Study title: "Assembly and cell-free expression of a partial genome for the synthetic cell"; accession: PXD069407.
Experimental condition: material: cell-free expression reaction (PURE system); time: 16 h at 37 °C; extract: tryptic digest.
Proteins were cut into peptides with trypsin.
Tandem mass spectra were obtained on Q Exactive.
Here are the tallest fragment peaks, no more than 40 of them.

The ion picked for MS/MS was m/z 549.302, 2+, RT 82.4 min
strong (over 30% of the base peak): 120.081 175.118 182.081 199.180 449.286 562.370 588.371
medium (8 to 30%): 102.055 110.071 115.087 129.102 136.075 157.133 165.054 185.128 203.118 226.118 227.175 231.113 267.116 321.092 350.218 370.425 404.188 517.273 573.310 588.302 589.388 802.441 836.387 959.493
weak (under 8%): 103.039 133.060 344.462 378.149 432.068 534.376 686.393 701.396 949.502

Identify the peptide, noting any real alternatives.
VLHVIPQEY
Confidence in the match: 0.98

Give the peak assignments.
102.055,imm E
110.071,imm H
136.075,imm Y
182.081,y1+
350.218,b3+
449.286,b4+
534.376,a5+
562.370,b5+

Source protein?
Cell division protein FtsA (ftsA, P0ABH2, Escherichia coli), residues 127 to 135.

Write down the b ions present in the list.
b3, b4 and b5.

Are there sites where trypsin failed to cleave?
No missed sites.